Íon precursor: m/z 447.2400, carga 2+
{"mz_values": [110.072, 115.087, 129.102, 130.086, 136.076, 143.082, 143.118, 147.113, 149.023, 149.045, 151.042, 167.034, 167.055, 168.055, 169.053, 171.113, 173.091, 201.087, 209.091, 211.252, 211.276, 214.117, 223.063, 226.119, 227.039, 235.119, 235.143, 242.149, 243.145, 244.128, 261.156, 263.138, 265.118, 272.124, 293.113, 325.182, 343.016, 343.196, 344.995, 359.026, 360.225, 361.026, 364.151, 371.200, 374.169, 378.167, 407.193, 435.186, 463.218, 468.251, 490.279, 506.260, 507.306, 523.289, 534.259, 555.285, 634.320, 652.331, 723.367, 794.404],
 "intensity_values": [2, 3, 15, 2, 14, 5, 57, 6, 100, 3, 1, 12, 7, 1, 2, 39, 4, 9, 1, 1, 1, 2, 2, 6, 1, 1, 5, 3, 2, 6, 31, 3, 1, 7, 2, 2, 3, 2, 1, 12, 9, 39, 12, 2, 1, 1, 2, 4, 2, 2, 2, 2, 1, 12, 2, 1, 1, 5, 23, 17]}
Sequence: VAAEYVNK
Probability: 99%
Other possibilities: nothing close
Error: +0.0 ppm
Backbone bonds with an ion: 7 of 7
Protein match: Glycine betaine-binding protein OpuAC (opuAC, P46922)
Position in protein: 165-172
Species: Bacillus subtilis
Neutral mass: 892.465 Da
Fragment matches: y1 147.11, y2 261.16, y3 360.23, y4 523.29, y5 652.33, y6 723.37, y7 794.40, b2 171.11, b3 242.15, b5 534.26, y1-H2O 129.10, y1-NH3 130.09, y2-H2O 243.15, y2-NH3 244.13, y3-NH3 343.20, y4-NH3 506.26, y5-H2O 634.32, a2 143.12, internal AA-CO 115.09, internal AA 143.08, internal AE-CO 173.09, internal AE 201.09, internal VN 214.12, internal YV-CO 235.14, internal YV 263.14, internal EY-CO 265.12, internal AAE 272.12, internal EY 293.11, internal AEY 364.15, internal AAEY 435.19, internal AEYV 463.22, Y immonium 136.08

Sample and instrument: Sample species: Bacillus subtilis subsp. subtilis str. 168. Proteolytic enzyme: trypsin. The measurements were made on Q Exactive.